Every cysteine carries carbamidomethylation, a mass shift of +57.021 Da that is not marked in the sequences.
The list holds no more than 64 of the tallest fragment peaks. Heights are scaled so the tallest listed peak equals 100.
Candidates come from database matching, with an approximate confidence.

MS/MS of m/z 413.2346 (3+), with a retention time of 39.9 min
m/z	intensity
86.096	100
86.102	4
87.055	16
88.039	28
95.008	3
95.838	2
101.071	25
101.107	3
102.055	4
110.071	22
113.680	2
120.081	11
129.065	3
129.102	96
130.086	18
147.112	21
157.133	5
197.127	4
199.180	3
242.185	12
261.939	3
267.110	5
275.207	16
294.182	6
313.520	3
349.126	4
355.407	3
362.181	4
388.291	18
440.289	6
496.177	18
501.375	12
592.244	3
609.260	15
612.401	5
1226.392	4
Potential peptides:
1. NDHEIQLLKK | near certain, 99%
Mods: none; Formula: C54H92N16O17; Monoisotopic mass: 1236.6826 Da; Share of listed intensity explained: 86%; Bond coverage: 6 of 9; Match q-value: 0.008; Neutral mass: 1236.682 Da
Explained peaks: 86.096: Imm-L/I, 87.055: a1, 88.039: Imm-D, 101.071: Imm-Q, 101.107: Imm-K, 102.055: Imm-E, 110.071: Imm-H, 129.102: y1-H2O, 130.086: y1-NH3, 147.112: y1, 242.185: internal LK, 267.110: internal HE, 275.207: y2, 349.126: b3-H2O, 388.291: y3, 496.177: b4, 501.375: y4, 609.260: b5, 612.401: y5-NH3

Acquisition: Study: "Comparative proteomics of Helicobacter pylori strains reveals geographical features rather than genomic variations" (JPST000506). Recorded for this sample: organism: Helicobacter pylori. Enzyme used for proteolysis: trypsin.